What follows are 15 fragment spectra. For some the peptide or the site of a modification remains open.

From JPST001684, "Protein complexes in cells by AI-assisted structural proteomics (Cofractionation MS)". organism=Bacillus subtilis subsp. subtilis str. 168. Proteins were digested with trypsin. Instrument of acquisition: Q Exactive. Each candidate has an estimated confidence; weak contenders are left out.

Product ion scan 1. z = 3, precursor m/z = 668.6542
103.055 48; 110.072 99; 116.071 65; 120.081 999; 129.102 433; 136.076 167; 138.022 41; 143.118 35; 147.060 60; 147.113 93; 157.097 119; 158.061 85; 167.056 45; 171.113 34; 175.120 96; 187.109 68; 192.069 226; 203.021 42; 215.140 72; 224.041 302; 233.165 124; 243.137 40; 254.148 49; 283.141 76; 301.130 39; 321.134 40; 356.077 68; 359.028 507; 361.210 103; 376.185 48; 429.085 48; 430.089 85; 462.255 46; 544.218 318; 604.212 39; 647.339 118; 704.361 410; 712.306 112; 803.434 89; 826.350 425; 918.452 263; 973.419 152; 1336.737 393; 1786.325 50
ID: HYGGEPANFLDVGGGATAE(+14.02)K (prob. 0.90)
Peaks accounted for:
ion	m/z
y1	147.113
y3	361.210
y4	462.255
y7	647.339
y8	704.361
y9	803.434
y10	918.452
b2	301.130
b5	544.218
b6^2+	321.134
b7	712.306
b8	826.350
b9	973.419
y1-H2O	129.102
internal-VG	157.097
internal-PAN	283.141
internal-FLD	376.185
imm(H)	110.072
imm(F)	120.081
imm(Y)	136.076

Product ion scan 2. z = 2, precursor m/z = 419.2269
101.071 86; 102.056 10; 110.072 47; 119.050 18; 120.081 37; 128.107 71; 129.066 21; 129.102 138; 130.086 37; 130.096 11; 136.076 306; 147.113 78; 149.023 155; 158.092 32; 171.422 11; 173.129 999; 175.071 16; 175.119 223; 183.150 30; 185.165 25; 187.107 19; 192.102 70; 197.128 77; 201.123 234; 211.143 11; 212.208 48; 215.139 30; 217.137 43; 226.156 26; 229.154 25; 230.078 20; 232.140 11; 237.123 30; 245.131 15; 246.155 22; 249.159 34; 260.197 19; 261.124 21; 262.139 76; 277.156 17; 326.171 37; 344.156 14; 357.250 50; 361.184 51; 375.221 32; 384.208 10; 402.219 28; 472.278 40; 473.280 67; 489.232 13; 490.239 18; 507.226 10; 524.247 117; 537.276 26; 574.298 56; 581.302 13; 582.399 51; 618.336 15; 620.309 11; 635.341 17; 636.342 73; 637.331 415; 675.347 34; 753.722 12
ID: no confident match

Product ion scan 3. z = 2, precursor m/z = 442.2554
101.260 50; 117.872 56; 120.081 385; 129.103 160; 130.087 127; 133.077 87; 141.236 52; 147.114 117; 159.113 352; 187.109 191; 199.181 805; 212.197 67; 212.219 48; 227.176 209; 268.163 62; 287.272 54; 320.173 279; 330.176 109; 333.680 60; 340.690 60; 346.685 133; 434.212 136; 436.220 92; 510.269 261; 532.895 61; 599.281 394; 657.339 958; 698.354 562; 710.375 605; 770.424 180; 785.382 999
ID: ILFYTGR(+14.02) (prob. 0.85)
Peaks accounted for:
ion	m/z
y4	510.269
y5	657.339
y6	770.424
b2	227.176
y3-NH3	330.176
a2	199.181
imm(F)	120.081

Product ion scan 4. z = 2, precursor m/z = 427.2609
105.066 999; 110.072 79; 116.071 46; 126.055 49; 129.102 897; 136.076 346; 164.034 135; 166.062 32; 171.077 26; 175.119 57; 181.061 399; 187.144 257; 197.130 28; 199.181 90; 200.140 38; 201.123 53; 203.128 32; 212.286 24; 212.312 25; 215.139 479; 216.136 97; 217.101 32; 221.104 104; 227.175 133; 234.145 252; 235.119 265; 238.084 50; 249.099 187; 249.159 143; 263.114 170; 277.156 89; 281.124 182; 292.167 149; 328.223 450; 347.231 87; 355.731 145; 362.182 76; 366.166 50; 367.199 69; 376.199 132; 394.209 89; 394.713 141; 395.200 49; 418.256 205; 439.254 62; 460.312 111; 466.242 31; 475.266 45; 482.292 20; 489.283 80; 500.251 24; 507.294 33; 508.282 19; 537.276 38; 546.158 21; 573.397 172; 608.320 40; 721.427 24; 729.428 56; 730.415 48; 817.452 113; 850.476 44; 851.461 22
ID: E(+14.02)HILLSK (prob. 0.90)
Peaks accounted for:
ion	m/z
y2	234.145
y3	347.231
y4	460.312
y5	573.397
y6^2+	355.731
b2	281.124
b3	394.209
b4	507.294
y1-H2O	129.102
y2-H2O	216.136
b2-H2O	263.114
b3-H2O	376.199
b4-H2O	489.283
a1	116.071
precursor-H2O^2+	418.256
imm(H)	110.072

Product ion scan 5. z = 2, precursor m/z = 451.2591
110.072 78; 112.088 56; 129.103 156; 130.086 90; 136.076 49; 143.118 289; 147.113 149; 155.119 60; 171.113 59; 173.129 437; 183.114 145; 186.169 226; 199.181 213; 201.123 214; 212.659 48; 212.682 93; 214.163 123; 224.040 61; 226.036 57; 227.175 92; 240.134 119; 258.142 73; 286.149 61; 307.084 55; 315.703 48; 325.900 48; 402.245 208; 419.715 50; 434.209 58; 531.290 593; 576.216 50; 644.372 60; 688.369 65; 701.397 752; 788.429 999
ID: LSGIEVNR(+14.02) (prob. 0.80); LSGIE(+14.02)VNR (prob. 0.05)
Too few site-determining ions to place the modification firmly.
Peaks accounted for (best match):
ion	m/z
y3	402.245
y4	531.290
y5	644.372
y6	701.397
y7	788.429
b2	201.123
b3	258.142
y2-NH3	286.149
b2-H2O	183.114
b3-H2O	240.134
a2	173.129
internal-GI-CO	143.118
internal-GI	171.113

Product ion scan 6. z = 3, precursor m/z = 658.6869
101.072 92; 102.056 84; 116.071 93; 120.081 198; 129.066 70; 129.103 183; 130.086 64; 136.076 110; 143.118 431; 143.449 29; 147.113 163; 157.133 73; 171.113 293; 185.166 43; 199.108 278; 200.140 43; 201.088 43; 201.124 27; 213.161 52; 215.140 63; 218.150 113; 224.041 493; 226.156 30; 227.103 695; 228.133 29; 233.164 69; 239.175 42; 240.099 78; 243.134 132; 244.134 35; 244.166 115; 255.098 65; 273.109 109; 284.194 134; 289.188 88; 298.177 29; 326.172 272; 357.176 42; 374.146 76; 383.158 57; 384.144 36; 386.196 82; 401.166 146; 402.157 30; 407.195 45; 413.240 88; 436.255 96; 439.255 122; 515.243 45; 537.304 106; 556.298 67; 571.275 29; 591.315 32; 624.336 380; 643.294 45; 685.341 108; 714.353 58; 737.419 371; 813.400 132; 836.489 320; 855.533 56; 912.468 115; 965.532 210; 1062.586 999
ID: AVLEE(+14.02)EQVPEVLSTFAAK (prob. 0.80); AVLE(+14.02)EEQVPEVLSTFAAK (prob. 0.05)
Too few site-determining ions to place the modification firmly.
Peaks accounted for (best match):
ion	m/z
y1	147.113
y2	218.150
y3	289.188
y4	436.255
y5	537.304
y6	624.336
y7	737.419
y8	836.489
y9	965.532
y10	1062.586
b2	171.113
b3	284.194
b4	413.240
b5	556.298
b6	685.341
b7	813.400
b8	912.468
y1-H2O	129.103
y1-NH3	130.086
y2-H2O	200.140
y2-NH3	201.124
a2	143.118
internal-VL-CO	185.166
internal-PE-CO	199.108
internal-VL	213.161
internal-LE-CO	215.140
internal-PE	227.103
internal-QV	228.133
internal-LE	243.134
internal-EE(+14.02)-H2O	255.098
internal-EE(+14.02)	273.109
internal-VPE	326.172
internal-EQV	357.176
internal-E(+14.02)EQ-H2O	383.158
internal-LEE(+14.02)	386.196
internal-E(+14.02)EQ	401.166
internal-STFA	407.195
internal-PEVL	439.255
imm(Q)	101.072
imm(E)	102.056
imm(F)	120.081

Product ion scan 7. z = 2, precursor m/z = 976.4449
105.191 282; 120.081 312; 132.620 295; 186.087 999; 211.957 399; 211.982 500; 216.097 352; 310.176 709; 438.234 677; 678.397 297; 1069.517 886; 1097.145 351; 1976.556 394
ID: GGASQGDFYEGINFAGAYK (prob. 0.60)
Peaks accounted for:
ion	m/z
y2	310.176
y4	438.234
y10	1069.517
b3	186.087
internal-SQ	216.097
imm(F)	120.081

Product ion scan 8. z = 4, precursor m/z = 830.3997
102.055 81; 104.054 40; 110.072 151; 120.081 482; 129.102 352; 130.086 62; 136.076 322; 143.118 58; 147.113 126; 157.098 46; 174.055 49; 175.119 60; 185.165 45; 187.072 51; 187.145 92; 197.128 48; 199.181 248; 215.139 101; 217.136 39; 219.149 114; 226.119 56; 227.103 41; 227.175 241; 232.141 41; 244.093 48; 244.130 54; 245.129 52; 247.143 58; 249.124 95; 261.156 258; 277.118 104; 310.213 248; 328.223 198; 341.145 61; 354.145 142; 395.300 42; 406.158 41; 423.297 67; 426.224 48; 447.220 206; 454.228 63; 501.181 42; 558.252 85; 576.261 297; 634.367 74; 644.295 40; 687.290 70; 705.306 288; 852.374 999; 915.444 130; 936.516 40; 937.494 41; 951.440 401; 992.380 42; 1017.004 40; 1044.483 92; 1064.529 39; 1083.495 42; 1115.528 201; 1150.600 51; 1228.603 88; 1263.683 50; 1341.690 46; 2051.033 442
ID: YW(+3.99)M(+15.99)TFNEINVVLHAPFTGGGLVFEEGENK (prob. 0.40)
Peaks accounted for:
ion	m/z
y1	147.113
y2	261.156
y4	447.220
y5	576.261
y6	705.306
y7	852.374
y8	951.440
y9	1064.529
b2	354.145
b3	501.181
b7	992.380
y1-H2O	129.102
y1-NH3	130.086
y2-NH3	244.130
y5-H2O	558.252
y6-H2O	687.290
internal-EG	187.072
internal-VF-CO	219.149
internal-NE	244.093
internal-PF	245.129
internal-VF	247.143
internal-TF	249.124
internal-FE	277.118
internal-FEE	406.158
imm(E)	102.055
imm(M)	104.054
imm(H)	110.072
imm(F)	120.081
imm(Y)	136.076

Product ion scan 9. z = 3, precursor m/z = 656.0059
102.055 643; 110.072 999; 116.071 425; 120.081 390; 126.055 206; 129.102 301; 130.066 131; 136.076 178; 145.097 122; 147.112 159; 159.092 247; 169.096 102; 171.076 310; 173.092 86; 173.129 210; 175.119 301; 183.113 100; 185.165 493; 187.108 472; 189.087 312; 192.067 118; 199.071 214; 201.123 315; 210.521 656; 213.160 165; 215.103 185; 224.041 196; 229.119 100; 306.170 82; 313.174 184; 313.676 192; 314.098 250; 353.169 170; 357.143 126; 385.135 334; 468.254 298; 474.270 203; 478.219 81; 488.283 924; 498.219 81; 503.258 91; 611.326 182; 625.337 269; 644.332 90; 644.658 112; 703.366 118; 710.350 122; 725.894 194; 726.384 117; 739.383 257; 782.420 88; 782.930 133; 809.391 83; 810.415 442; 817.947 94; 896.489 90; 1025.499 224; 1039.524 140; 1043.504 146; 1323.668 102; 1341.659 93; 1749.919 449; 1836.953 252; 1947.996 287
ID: ESDAILREEIANHGLE(+14.02)R (prob. 0.85)
Peaks accounted for:
ion	m/z
y1	175.119
y4	488.283
y5	625.337
y5^2+	313.174
y6	739.383
y7	810.415
y12^2+	725.894
y14^2+	817.947
y15	1749.919
y16	1836.953
b9	1043.504
b12	1341.659
b2-H2O	199.071
b3-H2O	314.098
b4-H2O	385.135
b5-H2O	498.219
b9-H2O	1025.499
b12-H2O	1323.668
a1	102.055
a2	189.087
imm(H)	110.072

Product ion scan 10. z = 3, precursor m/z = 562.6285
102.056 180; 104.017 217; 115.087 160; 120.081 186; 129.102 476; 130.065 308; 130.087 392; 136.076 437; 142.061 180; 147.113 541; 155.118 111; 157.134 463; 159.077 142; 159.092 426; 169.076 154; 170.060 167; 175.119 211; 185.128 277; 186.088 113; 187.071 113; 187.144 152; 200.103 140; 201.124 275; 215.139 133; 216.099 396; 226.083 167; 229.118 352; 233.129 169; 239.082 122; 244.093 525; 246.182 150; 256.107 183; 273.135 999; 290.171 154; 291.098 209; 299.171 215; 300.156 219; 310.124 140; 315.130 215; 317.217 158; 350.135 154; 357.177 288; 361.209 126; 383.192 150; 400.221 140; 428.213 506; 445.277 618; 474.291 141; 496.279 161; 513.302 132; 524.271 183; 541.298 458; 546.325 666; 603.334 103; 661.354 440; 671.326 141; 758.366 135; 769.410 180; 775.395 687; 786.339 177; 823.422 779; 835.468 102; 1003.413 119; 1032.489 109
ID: LANEILDAANN(+0.98)TGAAVK (prob. 0.98)
Peaks accounted for:
ion	m/z
y1	147.113
y2	246.182
y3	317.217
y5	445.277
y6	546.325
y7	661.354
y8	775.395
y11	1032.489
b2	185.128
b3	299.171
b4	428.213
b5	541.298
b7	769.410
y1-H2O	129.102
y1-NH3	130.087
y8-NH3	758.366
b5-NH3	524.271
b8-NH3	823.422
a2	157.134
a4	400.221
a5	513.302
internal-TG	159.077
internal-AN	186.088
internal-DA	187.071
internal-GAA	200.103
internal-LD-CO	201.124
internal-NE-CO	216.099
internal-NE-H2O	226.083
internal-LD	229.118
internal-NE	244.093
internal-LDA	300.156
internal-ANE	315.130
internal-NEI	357.177
imm(E)	102.056

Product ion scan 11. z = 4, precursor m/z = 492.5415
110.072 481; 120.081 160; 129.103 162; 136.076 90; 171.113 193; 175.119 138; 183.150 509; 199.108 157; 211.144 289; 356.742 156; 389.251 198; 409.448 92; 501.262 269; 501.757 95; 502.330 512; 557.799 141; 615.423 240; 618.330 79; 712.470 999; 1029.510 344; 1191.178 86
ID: PTADSLHIGHLLPILTLR (prob. 0.90)
Peaks accounted for:
ion	m/z
y1	175.119
y3	389.251
y4	502.330
y5	615.423
y6	712.470
y6^2+	356.742
b2	199.108
b10	1029.510
a2	171.113
internal-LP-CO	183.150
internal-LP	211.144
imm(H)	110.072

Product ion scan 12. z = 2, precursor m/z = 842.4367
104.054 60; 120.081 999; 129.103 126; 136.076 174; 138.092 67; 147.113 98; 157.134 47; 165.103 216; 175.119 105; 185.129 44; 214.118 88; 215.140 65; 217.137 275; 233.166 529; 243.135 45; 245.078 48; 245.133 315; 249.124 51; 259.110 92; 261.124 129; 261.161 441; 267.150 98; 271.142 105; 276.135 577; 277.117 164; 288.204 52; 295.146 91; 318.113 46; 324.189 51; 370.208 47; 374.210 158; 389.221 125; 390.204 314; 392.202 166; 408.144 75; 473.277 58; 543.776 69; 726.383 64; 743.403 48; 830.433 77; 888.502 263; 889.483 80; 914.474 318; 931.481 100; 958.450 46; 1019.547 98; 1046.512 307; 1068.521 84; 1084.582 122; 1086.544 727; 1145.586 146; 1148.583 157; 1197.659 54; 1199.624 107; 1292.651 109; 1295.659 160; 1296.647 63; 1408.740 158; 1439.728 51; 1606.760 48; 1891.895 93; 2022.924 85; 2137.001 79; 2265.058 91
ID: FQLFEMPSE(+14.02)TVLTK (prob. 0.35)
Peaks accounted for:
ion	m/z
y1	147.113
y8	888.502
y9	1019.547
y10	1148.583
y11	1295.659
y12	1408.740
b2	276.135
b3	389.221
y1-H2O	129.103
b2-NH3	259.110
internal-LFE	390.204
imm(M)	104.054
imm(F)	120.081

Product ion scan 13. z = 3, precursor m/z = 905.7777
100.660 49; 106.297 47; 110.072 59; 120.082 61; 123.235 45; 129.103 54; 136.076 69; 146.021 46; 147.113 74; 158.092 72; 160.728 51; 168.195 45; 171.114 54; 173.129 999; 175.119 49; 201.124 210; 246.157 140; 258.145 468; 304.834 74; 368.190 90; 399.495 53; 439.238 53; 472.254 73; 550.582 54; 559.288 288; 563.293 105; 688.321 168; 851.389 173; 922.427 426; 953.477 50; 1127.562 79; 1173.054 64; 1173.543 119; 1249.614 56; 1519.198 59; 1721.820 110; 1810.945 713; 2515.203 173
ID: SIGLGAMNLHGYLAQN(-17.03)GIAYESPEAR (prob. 0.25); SIGLGAMNLHGYLAQ(-17.03)NGIAYESPEAR (prob. 0.05); SIGLGAMN(-17.03)LHGYLAQNGIAYESPEAR (prob. 0.05)
Too few site-determining ions to place the modification firmly.
Peaks accounted for (best match):
ion	m/z
y1	175.119
y2	246.157
y4	472.254
y5	559.288
y6	688.321
y7	851.389
y8	922.427
y16	1721.820
y22^2+	1173.054
y24	2515.203
b2	201.124
b3	258.145
y1-NH3	158.092
a2	173.129
internal-IG	171.114
imm(H)	110.072
imm(Y)	136.076

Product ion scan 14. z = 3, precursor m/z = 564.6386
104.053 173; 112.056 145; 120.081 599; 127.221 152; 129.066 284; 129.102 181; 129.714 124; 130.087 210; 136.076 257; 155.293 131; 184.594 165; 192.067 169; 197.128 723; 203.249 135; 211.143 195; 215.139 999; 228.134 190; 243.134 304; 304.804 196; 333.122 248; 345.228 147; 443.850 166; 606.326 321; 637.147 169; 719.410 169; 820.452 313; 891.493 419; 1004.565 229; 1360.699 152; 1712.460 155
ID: EILNSMLATLSESRK (prob. 0.90)
Peaks accounted for:
ion	m/z
y5	606.326
y6	719.410
y7	820.452
y8	891.493
y9	1004.565
b2	243.134
y1-H2O	129.102
y1-NH3	130.087
a2	215.139
internal-LN	228.134
internal-NSM	333.122
imm(M)	104.053

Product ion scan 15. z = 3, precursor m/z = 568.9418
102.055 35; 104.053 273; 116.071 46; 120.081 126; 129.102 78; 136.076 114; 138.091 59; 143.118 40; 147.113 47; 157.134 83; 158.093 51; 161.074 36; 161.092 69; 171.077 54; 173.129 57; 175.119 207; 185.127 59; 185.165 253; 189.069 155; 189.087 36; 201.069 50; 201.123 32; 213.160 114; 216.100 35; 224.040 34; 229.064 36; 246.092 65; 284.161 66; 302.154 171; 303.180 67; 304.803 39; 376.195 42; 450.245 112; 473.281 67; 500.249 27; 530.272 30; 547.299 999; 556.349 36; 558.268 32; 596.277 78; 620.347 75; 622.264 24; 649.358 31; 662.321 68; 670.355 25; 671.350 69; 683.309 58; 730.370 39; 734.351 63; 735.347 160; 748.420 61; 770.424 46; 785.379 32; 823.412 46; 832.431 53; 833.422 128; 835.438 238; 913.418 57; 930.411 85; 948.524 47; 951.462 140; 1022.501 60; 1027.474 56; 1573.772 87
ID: MNQLRDN(+0.98)GIDPFGAR (prob. 0.95)
Peaks accounted for:
ion	m/z
y1	175.119
y3	303.180
y4	450.245
y5	547.299
y6	662.321
y8	832.431
y13^2+	730.370
y14	1573.772
b2	246.092
b8	930.411
y1-NH3	158.093
y5-NH3	530.272
b2-NH3	229.064
internal-LRDN(+0.98)	500.249
imm(M)	104.053
imm(F)	120.081